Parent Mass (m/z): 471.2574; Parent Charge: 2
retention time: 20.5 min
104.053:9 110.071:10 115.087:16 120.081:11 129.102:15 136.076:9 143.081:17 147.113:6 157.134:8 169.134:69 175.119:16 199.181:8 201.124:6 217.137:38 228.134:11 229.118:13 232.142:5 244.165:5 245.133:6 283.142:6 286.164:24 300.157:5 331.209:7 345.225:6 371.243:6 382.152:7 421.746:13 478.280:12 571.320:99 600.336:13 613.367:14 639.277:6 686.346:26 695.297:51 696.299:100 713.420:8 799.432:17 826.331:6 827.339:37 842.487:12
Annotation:
175.119: y1
345.225: y3
571.320: y5
286.164: y5^2
686.346: y6
799.432: y7
143.081: b2
115.087: a2
300.157: internal ALD
ID: AALDPEGIR
P(correct): 0.99
Formula: C40H68N12O14
Calculated mass: 940.4978 Da
Intensity explained: 30%
Cleavages seen: 5 of 8
Species: Cellulophaga lytica
Precursor neutral mass: 940.500 Da
Residues the ladder does not order: P5-E6, G7-I8

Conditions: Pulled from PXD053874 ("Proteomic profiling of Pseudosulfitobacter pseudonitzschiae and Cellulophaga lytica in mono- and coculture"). Organisms in this study: Cellulophaga lytica and Pseudosulfitobacter pseudonitzschiae. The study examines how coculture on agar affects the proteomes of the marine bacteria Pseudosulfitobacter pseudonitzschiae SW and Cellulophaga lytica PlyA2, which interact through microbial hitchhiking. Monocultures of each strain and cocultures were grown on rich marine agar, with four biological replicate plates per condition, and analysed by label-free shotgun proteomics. Recorded for this sample: material: cells from agar colonies; medium: RMAR agar (1.2% agar). enzyme=trypsin. Instrument used: Orbitrap Exploris 480. Fragmentation used: HCD.